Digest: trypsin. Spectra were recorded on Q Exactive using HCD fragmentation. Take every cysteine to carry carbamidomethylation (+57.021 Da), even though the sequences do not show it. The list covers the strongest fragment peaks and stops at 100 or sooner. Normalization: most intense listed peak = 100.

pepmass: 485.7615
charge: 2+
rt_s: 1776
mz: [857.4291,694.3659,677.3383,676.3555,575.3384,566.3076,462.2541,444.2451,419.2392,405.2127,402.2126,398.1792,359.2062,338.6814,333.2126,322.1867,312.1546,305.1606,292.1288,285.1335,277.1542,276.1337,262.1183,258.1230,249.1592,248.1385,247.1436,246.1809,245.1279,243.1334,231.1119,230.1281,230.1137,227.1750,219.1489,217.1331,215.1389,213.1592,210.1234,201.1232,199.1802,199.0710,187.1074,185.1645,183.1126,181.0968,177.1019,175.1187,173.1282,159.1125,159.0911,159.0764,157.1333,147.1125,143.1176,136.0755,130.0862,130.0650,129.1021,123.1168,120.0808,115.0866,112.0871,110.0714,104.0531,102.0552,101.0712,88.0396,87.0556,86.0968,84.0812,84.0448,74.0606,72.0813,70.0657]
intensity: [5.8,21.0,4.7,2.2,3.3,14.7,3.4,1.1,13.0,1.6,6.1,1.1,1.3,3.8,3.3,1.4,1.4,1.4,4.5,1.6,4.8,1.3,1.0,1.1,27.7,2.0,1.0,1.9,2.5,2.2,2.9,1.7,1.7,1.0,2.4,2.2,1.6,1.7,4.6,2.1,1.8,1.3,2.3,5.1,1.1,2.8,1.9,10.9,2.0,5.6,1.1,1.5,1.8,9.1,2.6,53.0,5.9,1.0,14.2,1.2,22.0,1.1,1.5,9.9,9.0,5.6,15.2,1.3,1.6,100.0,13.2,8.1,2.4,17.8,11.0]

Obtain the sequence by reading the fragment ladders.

Precursor m/z 485.7615 at 2+ works out to 969.508 Da neutral mass.

y series, C-terminal residue first, counted from water plus a proton (19.018):
y1 175.1187: +156.1009 = R
y2 322.1867: +147.0680 = F
y3 419.2392: +97.0525 = P
y4 566.3076: +147.0684 = F
y5 694.3659: +128.0583 = Q
y6 857.4291: +163.0632 = Y
Going from the last y ion to the whole peptide (MH+): 113.09 = L/I

b ladder as read from the N-terminus, with a proton (1.007) as the base:
b2 277.1542: +276.1469 = possibly L/I + Y (order not shown)
b3 405.2127: +128.0585 = Q

Result: LYQFPFR, 969.507 Da (calculated). Telling L from I takes more than these masses.

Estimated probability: 0.99
Fragment matches: 86.0968 = immonium L/I; 136.0755 = immonium Y; 249.1592 = a2+; 120.0808 = immonium F; 694.3659 = y5+; 101.0712 = immonium Q; 566.3076 = y4+; 419.2392 = y3+; 70.0657 = immonium P; 175.1187 = y1+; 84.0448 = immonium Q-NH3; 402.2126 = y3-NH3+; 857.4291 = y6+; 277.1542 = b2+; 677.3383 = y5-NH3+; 292.1288 = internal YQ; 245.1279 = internal FP; 217.1331 = internal FP-CO; 248.1385 = internal QF-CO; 405.2127 = b3+; 112.0871 = immonium R-NH3; 305.1606 = y2-NH3+; 322.1867 = y2+; 276.1337 = internal QF